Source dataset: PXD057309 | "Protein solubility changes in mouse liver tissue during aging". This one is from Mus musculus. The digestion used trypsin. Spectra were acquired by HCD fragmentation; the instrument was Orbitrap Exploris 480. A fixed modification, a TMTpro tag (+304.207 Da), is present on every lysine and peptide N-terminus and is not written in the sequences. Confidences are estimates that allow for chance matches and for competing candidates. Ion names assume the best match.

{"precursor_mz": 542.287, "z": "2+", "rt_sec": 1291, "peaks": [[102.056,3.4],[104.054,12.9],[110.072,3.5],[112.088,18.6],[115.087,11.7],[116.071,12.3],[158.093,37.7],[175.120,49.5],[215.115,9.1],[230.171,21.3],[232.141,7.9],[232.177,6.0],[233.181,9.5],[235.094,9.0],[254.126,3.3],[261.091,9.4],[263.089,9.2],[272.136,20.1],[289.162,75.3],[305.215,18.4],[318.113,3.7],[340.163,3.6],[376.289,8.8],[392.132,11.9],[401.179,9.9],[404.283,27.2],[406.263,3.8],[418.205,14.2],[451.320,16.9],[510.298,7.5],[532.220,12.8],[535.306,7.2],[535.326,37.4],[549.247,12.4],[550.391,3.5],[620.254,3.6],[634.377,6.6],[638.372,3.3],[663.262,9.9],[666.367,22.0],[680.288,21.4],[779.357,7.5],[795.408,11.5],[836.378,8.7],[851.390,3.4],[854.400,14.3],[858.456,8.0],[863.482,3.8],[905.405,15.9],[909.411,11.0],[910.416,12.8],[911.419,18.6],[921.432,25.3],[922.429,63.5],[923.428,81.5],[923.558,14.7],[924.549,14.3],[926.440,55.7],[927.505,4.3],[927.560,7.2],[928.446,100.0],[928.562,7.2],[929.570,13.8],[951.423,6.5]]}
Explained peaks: 102.056 immonium E | 104.054 immonium M | 112.088 immonium R-NH3 | 158.093 y1-NH3 | 175.120 y1 | 215.115 y2-NH3 | 232.141 y2 | 272.136 y3-NH3 | 289.162 y3 | 305.215 tag ion | 318.113 int MEG | 376.289 a1 | 392.132 int MME | 401.179 y4-NH3 | 404.283 b1 | 418.205 y4 | 532.220 y5-NH3 | 535.326 b2 | 549.247 y5 | 638.372 a3 | 663.262 y6-NH3 | 666.367 b3 | 680.288 y6 | 795.408 b4
Shortlist: {"VMMEGGR": "high"}
Molecular formula: C38[13C]7H79N11[15N]2O13S2
Calculated monoisotopic mass: 1082.5537 Da
Matched intensity: 42%
Bonds covered: 6 of 6
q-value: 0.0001
Source protein: Polyadenylate-binding protein 1 (Pabpc1, P29341)
Protein positions: 325-331
Organism: Mus musculus
Neutral mass: 1082.559 Da